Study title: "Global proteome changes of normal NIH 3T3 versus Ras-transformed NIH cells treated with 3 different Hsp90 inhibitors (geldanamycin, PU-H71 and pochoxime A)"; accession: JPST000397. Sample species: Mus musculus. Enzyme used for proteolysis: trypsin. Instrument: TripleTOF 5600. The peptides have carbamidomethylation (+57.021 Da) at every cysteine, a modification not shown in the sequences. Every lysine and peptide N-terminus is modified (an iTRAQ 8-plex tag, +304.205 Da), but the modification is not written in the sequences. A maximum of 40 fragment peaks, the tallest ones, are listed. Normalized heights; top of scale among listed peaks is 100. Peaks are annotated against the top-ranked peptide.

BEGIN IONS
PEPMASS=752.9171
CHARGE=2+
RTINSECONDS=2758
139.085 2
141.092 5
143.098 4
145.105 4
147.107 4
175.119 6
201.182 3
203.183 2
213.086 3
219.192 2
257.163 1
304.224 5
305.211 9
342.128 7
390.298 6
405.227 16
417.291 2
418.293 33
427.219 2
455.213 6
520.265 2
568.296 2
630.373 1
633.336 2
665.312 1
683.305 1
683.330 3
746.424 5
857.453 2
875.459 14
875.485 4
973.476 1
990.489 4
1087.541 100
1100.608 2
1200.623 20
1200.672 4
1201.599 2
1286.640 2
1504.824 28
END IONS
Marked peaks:
  175.119 y1
  405.227 y3
  633.336 y5
  746.424 y6
  875.459 y7
  990.489 y8
  1087.541 y9
  418.293 b1
  630.373 b3
  1100.608 b7
  257.163 y2-NH3
  857.453 y7-H2O
  390.298 a1
  1504.824 prec
  213.086 internal-PD
  342.128 internal-PDE
  455.213 internal-PDEI
  568.296 internal-PDEII
  305.211 tag ion
What it could be:
  IPDEIIDMVR [0.99]
Modifications: only the fixed ones; Theoretical neutral mass: 1503.8274 Da; Bond coverage: 7 of 9; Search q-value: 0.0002; From protein: U6 snRNA-associated Sm-like protein LSm4 (Lsm4, Q9QXA5); Neutral mass: 1503.820 Da